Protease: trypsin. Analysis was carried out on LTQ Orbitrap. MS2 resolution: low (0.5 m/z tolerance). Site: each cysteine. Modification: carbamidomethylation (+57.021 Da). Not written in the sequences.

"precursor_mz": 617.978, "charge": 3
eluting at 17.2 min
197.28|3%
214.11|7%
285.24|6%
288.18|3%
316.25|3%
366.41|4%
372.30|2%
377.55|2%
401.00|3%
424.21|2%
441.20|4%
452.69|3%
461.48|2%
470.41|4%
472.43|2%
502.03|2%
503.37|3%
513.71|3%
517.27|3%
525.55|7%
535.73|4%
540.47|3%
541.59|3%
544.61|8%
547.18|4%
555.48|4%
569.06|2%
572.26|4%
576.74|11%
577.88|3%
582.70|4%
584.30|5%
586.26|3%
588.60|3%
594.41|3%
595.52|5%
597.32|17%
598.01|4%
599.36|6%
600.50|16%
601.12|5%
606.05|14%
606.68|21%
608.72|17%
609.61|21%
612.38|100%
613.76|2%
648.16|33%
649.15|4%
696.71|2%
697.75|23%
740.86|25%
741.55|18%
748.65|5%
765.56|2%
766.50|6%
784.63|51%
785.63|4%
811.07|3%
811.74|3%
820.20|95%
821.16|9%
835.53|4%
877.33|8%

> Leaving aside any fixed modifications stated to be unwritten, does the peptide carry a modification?
Negative.

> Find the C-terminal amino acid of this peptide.
Lysine (K)

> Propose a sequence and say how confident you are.
VNASSVTGSQRPSYPSSK
Confidence: 0.99

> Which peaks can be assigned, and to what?
- y11(2+), 597.32
- y12(2+) +T, 648.16
- y13(2+) +V, 697.75
- y14(2+) +S, 740.86
- y15(2+) +S, 784.63
- y16(2+) +A, 820.20
- b2 +VN, 214.11
- b3 +A, 285.24
- b4 +S, 372.30
- b11(2+), 544.61
- prec-H2O(3+), 612.38

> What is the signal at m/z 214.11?
The signal at m/z 214.11 corresponds to b2, namely the first 2 residues (VN), charge 1+.

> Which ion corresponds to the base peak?
The peak at m/z 612.38 comes from prec-H2O(3+), that is, the whole peptide after loss of water.

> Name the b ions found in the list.
b2, b3, b4 and b11.

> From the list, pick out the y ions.
y11, y12, y13, y14, y15 and y16.